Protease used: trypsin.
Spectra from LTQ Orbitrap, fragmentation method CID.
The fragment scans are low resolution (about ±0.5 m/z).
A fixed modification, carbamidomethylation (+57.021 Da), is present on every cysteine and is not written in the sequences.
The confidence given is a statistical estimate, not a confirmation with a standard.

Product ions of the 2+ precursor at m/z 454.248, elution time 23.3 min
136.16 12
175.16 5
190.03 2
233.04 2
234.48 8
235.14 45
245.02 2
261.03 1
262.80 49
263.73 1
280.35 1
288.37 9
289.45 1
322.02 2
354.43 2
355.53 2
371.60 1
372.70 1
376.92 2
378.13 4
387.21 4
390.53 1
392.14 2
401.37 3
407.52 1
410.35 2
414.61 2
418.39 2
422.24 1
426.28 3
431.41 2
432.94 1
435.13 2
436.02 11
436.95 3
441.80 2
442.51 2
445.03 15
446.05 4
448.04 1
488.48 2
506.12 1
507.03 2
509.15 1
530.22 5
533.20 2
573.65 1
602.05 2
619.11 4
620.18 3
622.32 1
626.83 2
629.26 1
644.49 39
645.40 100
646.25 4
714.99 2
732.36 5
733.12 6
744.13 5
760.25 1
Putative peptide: VYDELIR
Match probability: 95%
Mods: none | Theoretical neutral mass: 906.4811 Da | Intensity explained: 62%
Ions assigned:
- y1, 175.16
- y2, 288.37
- y3, 401.37
- y4, 530.22
- y5, 645.40
- b2, 262.80
- b3, 378.13
- b4, 507.03
- a2, 235.14
- precursor-H2O++, 445.03
- immonium Y, 136.16
- y5 isotope, 646.25